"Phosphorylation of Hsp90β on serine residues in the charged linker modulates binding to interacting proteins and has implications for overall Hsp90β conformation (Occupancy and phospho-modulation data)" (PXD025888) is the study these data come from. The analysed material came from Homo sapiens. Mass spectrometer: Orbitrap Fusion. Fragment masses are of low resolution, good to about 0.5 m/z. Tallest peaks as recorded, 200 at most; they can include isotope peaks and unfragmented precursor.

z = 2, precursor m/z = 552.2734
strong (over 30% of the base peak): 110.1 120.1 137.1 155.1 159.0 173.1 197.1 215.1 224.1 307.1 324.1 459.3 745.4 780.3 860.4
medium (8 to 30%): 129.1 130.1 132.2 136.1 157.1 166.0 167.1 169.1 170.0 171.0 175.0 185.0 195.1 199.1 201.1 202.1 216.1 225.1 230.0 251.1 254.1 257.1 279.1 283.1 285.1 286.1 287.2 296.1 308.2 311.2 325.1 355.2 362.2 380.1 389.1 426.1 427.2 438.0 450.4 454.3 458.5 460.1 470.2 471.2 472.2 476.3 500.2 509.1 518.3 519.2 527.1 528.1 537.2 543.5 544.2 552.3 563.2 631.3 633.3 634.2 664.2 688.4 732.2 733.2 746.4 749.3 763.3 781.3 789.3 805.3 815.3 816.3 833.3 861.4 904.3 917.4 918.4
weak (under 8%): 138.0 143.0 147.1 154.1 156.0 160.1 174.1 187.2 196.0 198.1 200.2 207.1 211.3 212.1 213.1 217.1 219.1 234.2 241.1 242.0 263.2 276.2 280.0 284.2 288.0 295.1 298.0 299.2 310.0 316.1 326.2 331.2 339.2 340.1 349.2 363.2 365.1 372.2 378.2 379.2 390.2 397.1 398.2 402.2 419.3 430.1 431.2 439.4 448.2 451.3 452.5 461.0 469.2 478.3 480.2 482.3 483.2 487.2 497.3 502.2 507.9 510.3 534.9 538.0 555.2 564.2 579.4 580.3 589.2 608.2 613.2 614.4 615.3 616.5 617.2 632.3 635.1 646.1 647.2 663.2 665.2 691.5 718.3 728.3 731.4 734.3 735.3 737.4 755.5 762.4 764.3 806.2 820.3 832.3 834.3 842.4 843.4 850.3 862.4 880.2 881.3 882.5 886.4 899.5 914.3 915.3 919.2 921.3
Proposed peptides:
* WHFYDTVK(+8.01) (firm, 99%)
Mods: a heavy SILAC label on K8; Elemental formula: C48[13C]6H70N10[15N]2O13; Theoretical neutral mass: 1102.5327 Da; Precursor mass error: -0.4 ppm; Explained intensity: 30%; Bond coverage: 7 of 7; Source protein: Succinate dehydrogenase [ubiquinone] flavoprotein subunit, mitochondrial (SDHA, P31040); Residues: 121-128; Order not fixed by the main ion series: none
Matched peaks:
- y1-18, 137.1
- b2, 324.1
- y7^2, 459.3
- y1, 155.1
- y6, 780.3
- immonium H, 110.1
- immonium F, 120.1
- y6+i, 781.3
- y3, 355.2
- y5, 633.3
- b3, 471.2
- precursor-18^2, 543.5
- y2, 254.1
- immonium Y, 136.1
- y4, 470.2
- y7, 917.4
- a2, 296.1
- y6-17, 763.3
- y7+i, 918.4
- b5, 749.3
- b6-18, 832.3
- b6, 850.3
- y6-18, 762.4
- y6-17+i, 764.3
- y5-18, 615.3